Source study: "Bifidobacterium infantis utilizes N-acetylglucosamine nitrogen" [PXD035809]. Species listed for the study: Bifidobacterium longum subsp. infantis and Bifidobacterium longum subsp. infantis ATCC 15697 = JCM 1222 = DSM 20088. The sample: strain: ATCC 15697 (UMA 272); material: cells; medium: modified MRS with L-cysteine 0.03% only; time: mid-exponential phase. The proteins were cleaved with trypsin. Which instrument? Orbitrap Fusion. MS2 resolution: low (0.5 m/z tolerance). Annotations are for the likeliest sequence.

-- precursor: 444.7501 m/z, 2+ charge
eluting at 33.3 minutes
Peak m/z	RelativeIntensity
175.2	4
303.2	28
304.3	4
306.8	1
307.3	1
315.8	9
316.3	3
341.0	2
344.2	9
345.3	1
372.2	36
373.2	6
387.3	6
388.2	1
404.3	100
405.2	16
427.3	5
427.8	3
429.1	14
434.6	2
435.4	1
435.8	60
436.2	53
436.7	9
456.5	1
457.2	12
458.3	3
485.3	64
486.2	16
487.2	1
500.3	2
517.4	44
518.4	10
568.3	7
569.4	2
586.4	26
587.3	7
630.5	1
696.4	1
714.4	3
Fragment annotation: 175.2: y1 | 303.2: y2 | 404.3: y3 | 517.4: y4 | 315.8: y5^2 | 372.2: b3 | 485.3: b4 | 586.4: b5 | 714.4: b6 | 387.3: y3-17 | 500.3: y4-17 | 568.3: b5-18 | 696.4: b6-18 | 344.2: a3 | 435.8: prec-18^2 | 373.2: b3 isotope | 388.2: y3-17 isotope | 405.2: y3 isotope | 486.2: b4 isotope | 518.4: y4 isotope | 587.3: b5 isotope
Top candidate: [-17.0265]-QFILTQR
Certainty: 0.98
Not ruled out: nothing close
Modifications: cyclisation to pyroglutamate on the N-terminus
Chemical formula: C41H65N11O11
Calculated monoisotopic mass: 887.4865 Da
Matched intensity: 79%
Backbone bonds with an ion: 5 of 6
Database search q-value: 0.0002
Protein match: Small ribosomal subunit protein uS2 (rpsB, B7GQR8)
Protein's organism: Bifidobacterium longum
Measured neutral mass: 887.486 Da
Order not fixed by the main ion series: Q1-F2